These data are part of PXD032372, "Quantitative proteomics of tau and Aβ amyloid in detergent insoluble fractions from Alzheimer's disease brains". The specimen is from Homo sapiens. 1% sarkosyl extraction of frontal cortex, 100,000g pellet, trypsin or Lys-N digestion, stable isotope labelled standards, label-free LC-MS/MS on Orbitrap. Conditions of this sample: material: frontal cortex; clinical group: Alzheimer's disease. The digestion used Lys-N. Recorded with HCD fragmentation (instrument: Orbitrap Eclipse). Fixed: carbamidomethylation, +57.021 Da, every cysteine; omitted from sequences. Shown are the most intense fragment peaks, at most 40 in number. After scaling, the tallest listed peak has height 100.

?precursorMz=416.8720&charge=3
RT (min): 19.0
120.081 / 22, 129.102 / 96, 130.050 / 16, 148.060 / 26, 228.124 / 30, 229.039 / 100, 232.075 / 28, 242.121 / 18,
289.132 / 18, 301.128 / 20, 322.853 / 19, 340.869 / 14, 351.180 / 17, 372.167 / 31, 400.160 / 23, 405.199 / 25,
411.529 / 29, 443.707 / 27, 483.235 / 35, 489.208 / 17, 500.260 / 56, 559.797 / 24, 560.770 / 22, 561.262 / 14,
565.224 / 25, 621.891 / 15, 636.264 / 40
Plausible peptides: {"KAYHLACKEE": "99%"}
PTMs: only the fixed ones
Molecular formula: C54H85N15O17S
Theoretical neutral mass: 1247.5969 Da
Precursor error: -2.1 ppm
Share of listed intensity explained: 39%
Backbone bonds with an ion: 6 of 9
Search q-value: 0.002
Assigned peaks: y1+ +E = 148.060; y3+ +KE = 405.199; y4+ +C = 565.224; y5+ +A = 636.264; y7++ +HL = 443.707; b4+ = 500.260; y1-H2O+ = 130.050; b4-NH3+ = 483.235; b4-NH3++ = 242.121; internal-AYH = 372.167; internal-ACKE = 489.208